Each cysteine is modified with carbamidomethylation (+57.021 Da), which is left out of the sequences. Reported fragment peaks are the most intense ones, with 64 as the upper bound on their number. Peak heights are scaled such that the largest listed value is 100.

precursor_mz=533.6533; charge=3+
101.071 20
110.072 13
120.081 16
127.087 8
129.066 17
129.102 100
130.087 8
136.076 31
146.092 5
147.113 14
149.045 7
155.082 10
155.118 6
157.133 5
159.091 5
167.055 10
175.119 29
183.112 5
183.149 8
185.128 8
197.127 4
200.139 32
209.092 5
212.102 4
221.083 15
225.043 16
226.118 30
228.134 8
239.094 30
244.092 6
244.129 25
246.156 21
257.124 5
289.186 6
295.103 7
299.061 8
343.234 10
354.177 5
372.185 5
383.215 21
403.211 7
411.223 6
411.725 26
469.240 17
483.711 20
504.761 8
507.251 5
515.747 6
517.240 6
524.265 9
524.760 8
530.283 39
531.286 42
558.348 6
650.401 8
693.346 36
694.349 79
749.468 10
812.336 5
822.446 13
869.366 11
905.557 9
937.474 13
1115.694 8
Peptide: NIQQPLGVVAVHPVK
Estimated probability: 0.90
PTMs: none; Elemental formula: C73H123N21O19; Theoretical neutral mass: 1597.9304 Da; Matched intensity: 25%; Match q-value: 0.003; Protein: EGF-like domain-containing protein (LRP2, A0ABI8A380)
Labelled peaks: 147.113 y1, 343.234 y3, 650.401 y6, 749.468 y7, 905.557 y9, 1115.694 y11, 558.348 y11++, 228.134 b2, 129.102 y1-H2O, 130.087 y1-NH3, 200.139 a2, 101.071 imm(Q), 110.072 imm(H)
Likely co-fragmented peptide: GADKYFHAR (2+, m/z 532.77): 129.066 b2, 175.119 y1, 244.092 b3, 246.156 y2, 372.185 b4, 383.215 y3, 530.283 y4, 693.346 y5

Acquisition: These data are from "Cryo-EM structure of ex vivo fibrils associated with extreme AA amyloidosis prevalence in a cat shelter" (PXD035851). The sample originates from Felis catus. The digesting enzyme was trypsin. Setup: Q Exactive, HCD.